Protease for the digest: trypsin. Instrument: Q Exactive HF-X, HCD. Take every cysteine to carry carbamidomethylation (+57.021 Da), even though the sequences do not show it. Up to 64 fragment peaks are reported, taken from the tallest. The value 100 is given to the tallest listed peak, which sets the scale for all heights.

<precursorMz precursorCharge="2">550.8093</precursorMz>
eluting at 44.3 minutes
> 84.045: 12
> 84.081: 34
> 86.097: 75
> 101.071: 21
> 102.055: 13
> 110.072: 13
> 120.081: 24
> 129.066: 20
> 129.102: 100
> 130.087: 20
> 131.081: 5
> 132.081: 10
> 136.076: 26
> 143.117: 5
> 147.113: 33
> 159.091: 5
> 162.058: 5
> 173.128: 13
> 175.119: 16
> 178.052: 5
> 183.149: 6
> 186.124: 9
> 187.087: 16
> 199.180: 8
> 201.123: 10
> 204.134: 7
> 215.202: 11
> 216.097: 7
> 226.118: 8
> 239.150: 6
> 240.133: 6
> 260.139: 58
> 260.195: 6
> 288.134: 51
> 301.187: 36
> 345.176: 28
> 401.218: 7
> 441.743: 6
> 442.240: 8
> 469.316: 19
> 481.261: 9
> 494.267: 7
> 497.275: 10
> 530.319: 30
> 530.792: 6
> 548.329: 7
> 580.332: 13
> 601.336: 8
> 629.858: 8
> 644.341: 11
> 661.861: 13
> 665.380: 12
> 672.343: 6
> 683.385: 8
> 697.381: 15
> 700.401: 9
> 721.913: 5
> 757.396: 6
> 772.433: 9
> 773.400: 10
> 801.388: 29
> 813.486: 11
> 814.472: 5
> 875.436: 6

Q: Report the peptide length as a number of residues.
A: Residues: 9.

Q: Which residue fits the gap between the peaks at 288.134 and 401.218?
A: It works out to 113.084, which fits leucine or isoleucine (L/I) (residue mass 113.084).

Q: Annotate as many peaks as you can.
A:
| m/z | ion |
|---|---|
| 345.18 | y3 +PQT |
| 601.34 | y5 +KQ |
| 700.40 | y6 +V |
| 813.49 | y7 +I |
| 288.13 | b2 +TW |
| 401.22 | b3 +I |
| 102.06 | y1-H2O |
| 260.14 | a2 |
| 469.32 | internal IVKQ |
| 84.05 | Imm-Q-NH3 |
| 84.08 | Imm-K-NH3 |
| 86.10 | Imm-L/I |
| 101.07 | Imm-Q |
| 159.09 | Imm-W |

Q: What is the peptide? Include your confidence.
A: {"TWIVKQPQT": "secure, 99%"}

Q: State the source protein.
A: Uncharacterized protein (Esi_0139_0070, D7FK21), residues 604 to 612.

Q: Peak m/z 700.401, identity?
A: The signal at m/z 700.401 corresponds to y6, namely the last 6 residues (VKQPQT), charge 1+.

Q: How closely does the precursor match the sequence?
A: Calculation gives m/z 550.8086, hence an error of +1.3 ppm.

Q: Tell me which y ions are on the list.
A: y3, y5, y6 and y7.